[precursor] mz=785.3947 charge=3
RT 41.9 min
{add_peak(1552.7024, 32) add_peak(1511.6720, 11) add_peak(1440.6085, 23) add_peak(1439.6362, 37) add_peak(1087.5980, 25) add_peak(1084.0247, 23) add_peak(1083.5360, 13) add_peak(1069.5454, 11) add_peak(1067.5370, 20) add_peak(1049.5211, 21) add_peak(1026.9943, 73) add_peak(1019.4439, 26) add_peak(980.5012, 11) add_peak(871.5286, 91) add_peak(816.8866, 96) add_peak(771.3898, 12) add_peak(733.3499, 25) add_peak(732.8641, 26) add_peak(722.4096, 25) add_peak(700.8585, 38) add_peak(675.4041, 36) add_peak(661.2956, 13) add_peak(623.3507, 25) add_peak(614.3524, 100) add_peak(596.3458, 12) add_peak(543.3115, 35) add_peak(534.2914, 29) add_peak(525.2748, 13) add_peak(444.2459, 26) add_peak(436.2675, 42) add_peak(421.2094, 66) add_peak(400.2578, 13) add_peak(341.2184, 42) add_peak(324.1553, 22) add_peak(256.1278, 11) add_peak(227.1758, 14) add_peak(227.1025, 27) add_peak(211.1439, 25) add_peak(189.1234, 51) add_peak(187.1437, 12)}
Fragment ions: 189.1234 [y2+] | 722.4096 [y7+] | 444.2459 [b4+] | 543.3115 [b5+] | 614.3524 [b6+] | 816.8866 [b15++] | 1026.9943 [b19++] | 1083.5360 [b20++] | 596.3458 [b6-H2O+] | 256.1278 [internal APS] | 324.1553 [internal PPE] | 400.2578 [internal KTVA] | 421.2094 [internal PPPE] | 534.2914 [internal PPPEL] | 661.2956 [internal PSTC[Carbamidomethyl]SK]
Best match: VDKTVAPSTC[Carbamidomethyl]SKPTC[Carbamidomethyl]PPPELLG
Posterior probability: 0.90
Formula: C101H168N26O34S2
Mass error: -1.5 ppm
Backbone bonds with an ion: 6 of 21
Stretches of unproven order: V1-T4, P7-C15, P16-E19, L21-G22

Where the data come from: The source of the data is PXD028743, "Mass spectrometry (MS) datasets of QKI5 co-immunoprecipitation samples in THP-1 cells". The sample material stems from Homo sapiens. The sample: strain: THP-1; material: nuclear lysate; treatment: IgG control immunoprecipitation. Cleaved with trypsin. The fragmentation method was HCD, and the measurements were made on Q Exactive.